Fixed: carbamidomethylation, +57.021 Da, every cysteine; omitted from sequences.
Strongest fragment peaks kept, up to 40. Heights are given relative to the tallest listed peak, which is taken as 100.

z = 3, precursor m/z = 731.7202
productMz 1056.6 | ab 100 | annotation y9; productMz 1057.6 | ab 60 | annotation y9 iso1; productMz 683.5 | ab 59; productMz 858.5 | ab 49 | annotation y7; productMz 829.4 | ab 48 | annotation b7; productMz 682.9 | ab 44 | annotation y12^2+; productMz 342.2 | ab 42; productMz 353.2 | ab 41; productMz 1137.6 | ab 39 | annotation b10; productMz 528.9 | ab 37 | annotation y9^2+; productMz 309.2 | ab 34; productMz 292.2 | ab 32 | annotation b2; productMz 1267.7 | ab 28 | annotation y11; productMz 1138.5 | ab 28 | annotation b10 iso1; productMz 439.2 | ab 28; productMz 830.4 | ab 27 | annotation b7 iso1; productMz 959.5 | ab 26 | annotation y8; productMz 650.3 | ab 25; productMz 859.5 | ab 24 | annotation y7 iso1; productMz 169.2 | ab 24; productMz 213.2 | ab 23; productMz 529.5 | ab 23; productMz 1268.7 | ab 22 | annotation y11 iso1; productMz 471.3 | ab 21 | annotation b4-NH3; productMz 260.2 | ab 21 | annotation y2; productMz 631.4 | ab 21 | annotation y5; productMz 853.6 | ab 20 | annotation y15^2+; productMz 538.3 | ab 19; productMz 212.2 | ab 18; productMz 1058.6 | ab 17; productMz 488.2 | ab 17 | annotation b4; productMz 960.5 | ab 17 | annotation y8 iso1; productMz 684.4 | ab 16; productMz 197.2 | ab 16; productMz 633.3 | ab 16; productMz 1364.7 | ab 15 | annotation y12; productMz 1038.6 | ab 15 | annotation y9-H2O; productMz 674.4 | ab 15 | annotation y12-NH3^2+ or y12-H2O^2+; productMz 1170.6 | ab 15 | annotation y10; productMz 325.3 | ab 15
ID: YKPVPDEPPNPTNIEEILK - near certain, 99%
Molecular formula: C100H157N23O32 | Bond coverage: 10 of 18 | Protein: Tropomodulin-4 (TMOD4, Q9NZQ9) | Location: 170-188 | Observed mass: 2192.139 Da | Order not fixed by the main ion series: Y1-K2, P3-V4, P5-E7, N13-I14, E15-I17, L18-K19

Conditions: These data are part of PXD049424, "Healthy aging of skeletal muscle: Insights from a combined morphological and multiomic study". Taxon: Homo sapiens. Recorded for this sample: material: skeletal muscle biopsy; clinical group: healthy (no neuromuscular disorder); extract: whole tissue protein lysate, tryptic digest. Cleaved with trypsin. Mass spectrometer Orbitrap Fusion Lumos, fragmentation HCD. MS2 resolution: low (0.5 m/z tolerance).